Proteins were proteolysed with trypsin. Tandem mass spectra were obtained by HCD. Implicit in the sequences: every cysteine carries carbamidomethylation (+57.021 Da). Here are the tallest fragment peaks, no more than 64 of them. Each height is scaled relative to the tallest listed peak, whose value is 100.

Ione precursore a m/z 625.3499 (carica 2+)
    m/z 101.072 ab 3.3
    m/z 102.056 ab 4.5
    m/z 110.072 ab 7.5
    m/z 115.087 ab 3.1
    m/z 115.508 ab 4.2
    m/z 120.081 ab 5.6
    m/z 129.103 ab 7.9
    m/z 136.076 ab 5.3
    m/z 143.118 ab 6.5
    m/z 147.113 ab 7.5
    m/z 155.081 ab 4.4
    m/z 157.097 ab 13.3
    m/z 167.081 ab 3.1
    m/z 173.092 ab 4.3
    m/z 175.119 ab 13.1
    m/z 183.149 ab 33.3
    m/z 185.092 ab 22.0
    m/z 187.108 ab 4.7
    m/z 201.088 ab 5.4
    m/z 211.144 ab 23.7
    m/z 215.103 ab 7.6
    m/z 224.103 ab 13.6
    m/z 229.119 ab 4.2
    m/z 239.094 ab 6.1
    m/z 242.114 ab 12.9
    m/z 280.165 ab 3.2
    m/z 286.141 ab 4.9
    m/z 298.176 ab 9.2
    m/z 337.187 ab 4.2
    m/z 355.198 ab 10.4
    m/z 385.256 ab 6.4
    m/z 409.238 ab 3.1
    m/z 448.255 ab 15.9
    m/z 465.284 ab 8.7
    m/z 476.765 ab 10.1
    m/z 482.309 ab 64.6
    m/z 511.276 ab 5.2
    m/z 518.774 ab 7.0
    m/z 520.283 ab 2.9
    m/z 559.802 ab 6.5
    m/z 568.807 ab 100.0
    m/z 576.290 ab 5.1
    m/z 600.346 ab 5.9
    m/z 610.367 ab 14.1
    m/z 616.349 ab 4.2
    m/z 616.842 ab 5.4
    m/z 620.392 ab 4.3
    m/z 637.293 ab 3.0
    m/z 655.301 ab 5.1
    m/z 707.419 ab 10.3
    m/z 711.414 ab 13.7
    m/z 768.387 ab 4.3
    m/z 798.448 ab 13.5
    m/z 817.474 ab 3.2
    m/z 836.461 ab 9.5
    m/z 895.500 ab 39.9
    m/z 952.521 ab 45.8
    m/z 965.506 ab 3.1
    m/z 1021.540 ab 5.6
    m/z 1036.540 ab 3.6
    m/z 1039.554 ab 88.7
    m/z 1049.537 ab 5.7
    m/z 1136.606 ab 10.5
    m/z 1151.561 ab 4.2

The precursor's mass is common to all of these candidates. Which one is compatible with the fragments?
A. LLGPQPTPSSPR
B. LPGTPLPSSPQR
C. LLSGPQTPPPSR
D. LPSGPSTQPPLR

Answer: D
Compare the matched b and y ions: 4 for A, 6 for B, 3 for C and 18 for D.

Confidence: very high
Peak labels: 568.807 [y11++]; 1039.554 [y10]; 482.309 [y4]; 952.521 [y9]; 895.500 [y8]; 183.149 [a2]; 211.144 [b2]; 185.092 [internal-PS]; 448.255 [y8++]; 610.367 [y5]; 711.414 [y6]; 224.103 [internal-PSG-H2O]; 798.448 [y7]; 157.097 [internal-PS-CO]; 175.119 [y1]; 242.114 [internal-PSG]; 1136.606 [y11]; 355.198 [b4]; 476.765 [y9++]; 298.176 [b3]; 465.284 [y4-NH3]; 559.802 [y11-H2O++]; 385.256 [y3]; 1021.540 [y10-H2O]; 616.842 [precursor-NH3++]; 511.276 [y10-H2O++]; 286.141 [internal-PST]; 155.081 [internal-GP]; 768.387 [b8]; 337.187 [b4-H2O]; 616.349 [precursor-H2O++]; 101.072 [Imm-Q]; 280.165 [b3-H2O]; 167.081 [internal-PS-H2O]; 520.283 [y10++]